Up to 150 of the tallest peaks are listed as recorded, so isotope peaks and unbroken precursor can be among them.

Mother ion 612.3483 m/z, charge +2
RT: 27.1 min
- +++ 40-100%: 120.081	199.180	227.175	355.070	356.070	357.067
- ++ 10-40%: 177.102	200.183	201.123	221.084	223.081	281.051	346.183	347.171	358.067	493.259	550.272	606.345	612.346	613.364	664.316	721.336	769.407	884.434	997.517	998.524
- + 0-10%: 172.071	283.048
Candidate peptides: {"ILIDYLSASTK": "99%"}
Mods: none
Chemical formula: C56H94N12O18
Calculated mass: 1222.6809 Da
Error: +0.9 ppm
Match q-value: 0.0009
Measured neutral mass: 1222.682 Da
Labelled peaks:
ion	m/z
a2	199.18
a2 iso1	200.18
b2	227.18
y5	493.26
y6	606.35
precursor^2	612.35
y7	769.41
y8	884.43
y9	997.52
y9 iso1	998.52

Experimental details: The sample: material: biological traces on historical clothing; extract: SDS-PAGE single band, trypsin digest. enzyme=trypsin. Which instrument? Orbitrap Astral.